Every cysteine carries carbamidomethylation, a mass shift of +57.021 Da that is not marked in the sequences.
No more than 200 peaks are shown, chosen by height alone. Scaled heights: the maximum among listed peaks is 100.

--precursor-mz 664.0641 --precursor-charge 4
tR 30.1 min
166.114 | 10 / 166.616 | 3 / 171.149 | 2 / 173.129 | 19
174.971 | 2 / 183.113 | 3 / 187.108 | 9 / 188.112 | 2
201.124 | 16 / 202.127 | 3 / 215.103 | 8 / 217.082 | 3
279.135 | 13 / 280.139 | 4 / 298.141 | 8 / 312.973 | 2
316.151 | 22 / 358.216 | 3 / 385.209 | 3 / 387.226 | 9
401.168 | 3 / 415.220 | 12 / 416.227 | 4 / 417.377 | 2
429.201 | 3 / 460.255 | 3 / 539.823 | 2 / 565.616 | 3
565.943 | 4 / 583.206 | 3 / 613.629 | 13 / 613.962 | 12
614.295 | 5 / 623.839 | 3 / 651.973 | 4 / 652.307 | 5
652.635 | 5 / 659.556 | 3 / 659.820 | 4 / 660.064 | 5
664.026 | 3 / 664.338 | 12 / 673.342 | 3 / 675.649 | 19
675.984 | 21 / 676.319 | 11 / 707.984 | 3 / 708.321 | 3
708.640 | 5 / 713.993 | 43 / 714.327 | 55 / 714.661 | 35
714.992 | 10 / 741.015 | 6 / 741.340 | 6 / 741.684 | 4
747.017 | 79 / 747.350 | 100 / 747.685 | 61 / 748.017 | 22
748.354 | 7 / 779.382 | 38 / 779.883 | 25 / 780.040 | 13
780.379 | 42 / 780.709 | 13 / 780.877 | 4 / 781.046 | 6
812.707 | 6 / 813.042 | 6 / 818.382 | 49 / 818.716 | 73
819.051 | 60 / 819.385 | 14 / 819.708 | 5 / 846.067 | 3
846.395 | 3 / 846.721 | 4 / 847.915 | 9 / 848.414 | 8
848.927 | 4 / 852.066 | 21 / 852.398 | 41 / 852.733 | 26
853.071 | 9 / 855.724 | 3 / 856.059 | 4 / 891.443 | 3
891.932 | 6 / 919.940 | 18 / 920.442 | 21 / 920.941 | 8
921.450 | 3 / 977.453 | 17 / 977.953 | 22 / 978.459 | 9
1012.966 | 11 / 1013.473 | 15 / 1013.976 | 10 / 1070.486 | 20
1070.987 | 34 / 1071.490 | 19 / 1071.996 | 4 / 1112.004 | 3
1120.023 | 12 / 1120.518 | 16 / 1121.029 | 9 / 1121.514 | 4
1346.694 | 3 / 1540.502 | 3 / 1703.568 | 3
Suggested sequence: VTDVVDADGSHPDLTQEEADLDRR (firm, 99%)
Chemical formula: C108H173N33O45
Precursor mass error: +0.4 ppm
Share of listed intensity explained: 88%
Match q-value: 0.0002
Species: Ferrimicrobium acidiphilum
Residues whose order the peaks leave open: G9-S10, P12-D13, L14-D22
Peak assignments: y2++ = 166.114; y2++ 13C = 166.616; a2 = 173.129; b2-H2O = 183.113; int. DV-CO = 187.108; int. DV-CO 13C = 188.112; b2 = 201.124; b2 13C = 202.127; int. DV = 215.103; int. TD = 217.082; b3-H2O = 298.141; b3 = 316.151; int. VVDA = 385.209; a4 = 387.226; int. VDAD = 401.168; b4 = 415.220; b4 13C = 416.227; int. DVVD = 429.201; y14+++ = 565.616; y16+++ = 613.629; y16+++ 13C = 613.962; y16+++ 13C2 = 614.295; y17+++ = 651.973; y17+++ 13C = 652.307; y17+++ 13C2 = 652.635; y11++ = 673.342; y18+++ = 675.649; y18+++ 13C = 675.984; y18+++ 13C2 = 676.319; y19+++ = 713.993; y19+++ 13C = 714.327; y19+++ 13C2 = 714.661; y19+++ 13C3 = 714.992; y20+++ = 747.017; y20+++ 13C = 747.350; y20+++ 13C2 = 747.685; y20+++ 13C3 = 748.017; y13++ = 779.382; y13++ 13C = 779.883; y21+++ = 780.040; y13++ 13C2 = 780.379; y13++ 13C3 = 780.877; y22+++ = 818.382; y22+++ 13C = 818.716; y22+++ 13C2 = 819.051; y22+++ 13C3 = 819.385; y14++ = 847.915; y14++ 13C = 848.414; y23+++ = 852.066; y23+++ 13C = 852.398; y23+++ 13C2 = 852.733; y23+++ 13C3 = 853.071; y16++ = 919.940; y16++ 13C = 920.442; y16++ 13C2 = 920.941; y16++ 13C3 = 921.450; y17++ = 977.453; y17++ 13C = 977.953; y17++ 13C2 = 978.459; y18++ = 1012.966; y18++ 13C = 1013.473; y18++ 13C2 = 1013.976; y19++ = 1070.486; y19++ 13C = 1070.987; y19++ 13C2 = 1071.490; y19++ 13C3 = 1071.996; y20++ = 1120.023; y20++ 13C = 1120.518; y20++ 13C2 = 1121.029

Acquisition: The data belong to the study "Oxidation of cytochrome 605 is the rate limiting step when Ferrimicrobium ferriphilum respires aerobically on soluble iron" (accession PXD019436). Sample species: Ferrimicrobium acidiphilum DSM 19497. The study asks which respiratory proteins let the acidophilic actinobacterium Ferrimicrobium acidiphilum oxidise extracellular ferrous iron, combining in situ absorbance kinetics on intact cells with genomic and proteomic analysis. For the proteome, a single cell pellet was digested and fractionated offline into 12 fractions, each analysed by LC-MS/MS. The proteins underwent trypsin digestion. MS2 spectra: HCD, acquired on Orbitrap Fusion.